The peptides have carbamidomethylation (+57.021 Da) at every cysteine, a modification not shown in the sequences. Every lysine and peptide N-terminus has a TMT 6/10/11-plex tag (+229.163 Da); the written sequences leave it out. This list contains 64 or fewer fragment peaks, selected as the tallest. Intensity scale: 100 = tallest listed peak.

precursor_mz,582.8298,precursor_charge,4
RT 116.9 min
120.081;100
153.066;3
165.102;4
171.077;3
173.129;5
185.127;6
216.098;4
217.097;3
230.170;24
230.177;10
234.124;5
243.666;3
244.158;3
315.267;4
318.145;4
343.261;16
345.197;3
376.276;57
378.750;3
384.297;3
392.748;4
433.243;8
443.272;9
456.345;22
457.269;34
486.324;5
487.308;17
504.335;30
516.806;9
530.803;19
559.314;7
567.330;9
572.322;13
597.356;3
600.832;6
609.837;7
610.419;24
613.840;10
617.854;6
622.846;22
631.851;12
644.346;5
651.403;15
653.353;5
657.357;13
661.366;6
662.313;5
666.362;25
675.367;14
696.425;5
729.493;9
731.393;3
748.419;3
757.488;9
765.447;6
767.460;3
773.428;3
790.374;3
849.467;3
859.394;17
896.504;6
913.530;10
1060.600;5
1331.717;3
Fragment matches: y1 +K at 376.28, y2 +Q at 504.34, y3 +F at 651.40, y4 +N at 765.45, b1 +D at 345.20, b5 2+ at 392.75, b6 +E at 913.53, b6 2+ at 457.27, b7 +F at 1060.60, b7 2+ at 530.80, b9 2+ +TT at 631.85, b10 2+ +S at 675.37, y2-H2O at 486.32, y2-NH3 at 487.31, y2-NH3 2+ at 244.16, y4-NH3 at 748.42, y5-NH3 at 849.47, b3-NH3 at 597.36, b4-NH3 at 696.43, b5-NH3 at 767.46, b6-NH3 at 896.50, b8-H2O 2+ at 572.32, b9-H2O 2+ at 622.85, b10-H2O at 1331.72, b10-H2O 2+ at 666.36, b12-H2O 2+ at 773.43, int. TN at 216.10, F immonium at 120.08, whole tag at 230.17
Top candidate: DRLVAEFTTSLTNFQK - almost certain, 99%
Modified residues: only the fixed ones; Molecular formula: C99[13C]8H172N24[15N]2O31; Intensity explained: 63%; Organism: Homo sapiens; Precursor neutral mass: 2327.290 Da; Order not fixed by the main ion series: R2-A5, L11-T12

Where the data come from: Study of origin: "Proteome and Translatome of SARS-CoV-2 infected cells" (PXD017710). The sample originates from Homo sapiens. Sample details: run type: fraction series; material: cells; fraction: 7. Cleaved with trypsin. Fragment spectra were generated by HCD and measured on Q Exactive HF.